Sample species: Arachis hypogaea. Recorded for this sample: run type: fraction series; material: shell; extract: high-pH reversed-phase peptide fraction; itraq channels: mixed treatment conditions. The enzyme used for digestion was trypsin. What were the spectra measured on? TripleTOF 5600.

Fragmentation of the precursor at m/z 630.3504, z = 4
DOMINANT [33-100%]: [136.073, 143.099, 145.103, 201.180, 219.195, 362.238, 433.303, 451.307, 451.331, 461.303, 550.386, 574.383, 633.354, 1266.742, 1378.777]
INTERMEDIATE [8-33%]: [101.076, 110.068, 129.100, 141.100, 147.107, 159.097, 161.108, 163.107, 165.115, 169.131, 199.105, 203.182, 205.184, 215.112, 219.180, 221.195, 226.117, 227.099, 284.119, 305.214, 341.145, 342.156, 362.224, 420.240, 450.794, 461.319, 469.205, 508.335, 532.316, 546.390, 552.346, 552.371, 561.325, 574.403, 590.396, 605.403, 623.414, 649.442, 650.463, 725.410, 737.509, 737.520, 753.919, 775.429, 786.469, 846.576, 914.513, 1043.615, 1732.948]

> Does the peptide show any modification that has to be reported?
Modified: yes (an iTRAQ 8-plex tag on the N-terminus, an iTRAQ 8-plex tag on K1 and an iTRAQ 8-plex tag on K14).

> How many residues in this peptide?
The peptide is 14 residues long.

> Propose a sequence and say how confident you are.
(+304.21)-K(+304.21)YYSDLAGPEYATK(+304.21)
Confidence in the match: 0.99
Other contenders: none

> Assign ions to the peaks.
immonium Y at 136.07, internal-AGP at 226.12, intact tag at 305.21, b2²⁺ at 450.79, b3²⁺ at 532.32, y2 at 552.37, y3-H2O at 605.40, y3 at 623.41, b5²⁺ at 633.35, b7²⁺ at 725.41, b1 at 737.51, b8²⁺ at 753.92, y4 at 786.47, b6 at 1378.78, b10 at 1732.95

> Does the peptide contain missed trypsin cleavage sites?
Yes, 1; the enzyme did not cut after K1.